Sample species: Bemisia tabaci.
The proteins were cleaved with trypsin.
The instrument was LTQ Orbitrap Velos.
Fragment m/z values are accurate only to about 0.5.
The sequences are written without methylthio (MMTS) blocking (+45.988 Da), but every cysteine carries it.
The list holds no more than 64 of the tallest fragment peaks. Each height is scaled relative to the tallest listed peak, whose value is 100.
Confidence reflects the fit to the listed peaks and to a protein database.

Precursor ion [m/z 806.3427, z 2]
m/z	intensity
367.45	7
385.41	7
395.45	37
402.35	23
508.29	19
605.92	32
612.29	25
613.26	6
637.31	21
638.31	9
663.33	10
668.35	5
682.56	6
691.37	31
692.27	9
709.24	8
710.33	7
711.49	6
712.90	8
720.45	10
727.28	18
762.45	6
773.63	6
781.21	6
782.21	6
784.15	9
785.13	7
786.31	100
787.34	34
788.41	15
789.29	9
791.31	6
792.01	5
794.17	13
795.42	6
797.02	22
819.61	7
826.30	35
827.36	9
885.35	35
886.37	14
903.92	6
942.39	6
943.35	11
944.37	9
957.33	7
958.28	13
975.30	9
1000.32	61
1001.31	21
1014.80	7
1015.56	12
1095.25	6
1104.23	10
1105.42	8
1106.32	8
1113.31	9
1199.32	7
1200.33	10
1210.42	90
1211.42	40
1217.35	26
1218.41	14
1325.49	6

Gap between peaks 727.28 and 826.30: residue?
The separation is 99.02, consistent with valine (V) at residue mass 99.07.

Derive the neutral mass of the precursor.
The neutral mass is 1610.671 Da, from (m/z − 1.00728) × 2.

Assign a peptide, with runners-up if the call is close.
GDNDPIDVCEIGYR (prob. 99%)

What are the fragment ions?
y4 at 508.29, y5 at 637.31, y6 at 786.31, y7 at 885.35, y8 at 1000.32, y10 at 1210.42, y10^2 at 605.92, y11 at 1325.49, y11^2 at 663.33, y12^2 at 720.45, b6 at 612.29, b7 at 727.28, b8 at 826.30, b9 at 975.30, b10 at 1104.23, b11 at 1217.35, b7-H2O at 709.24, b9-H2O at 957.33, b9-NH3 at 958.28, b6+i at 613.26, y5+i at 638.31, y6+i at 787.34, b8+i at 827.36, y7+i at 886.37, y8+i at 1001.31, b10+i at 1105.42, y10+i at 1211.42, b11+i at 1218.41

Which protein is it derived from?
Inorganic pyrophosphatase (BEMITA_LOCUS9776, A0A9P0CAM6), residues 70 to 83.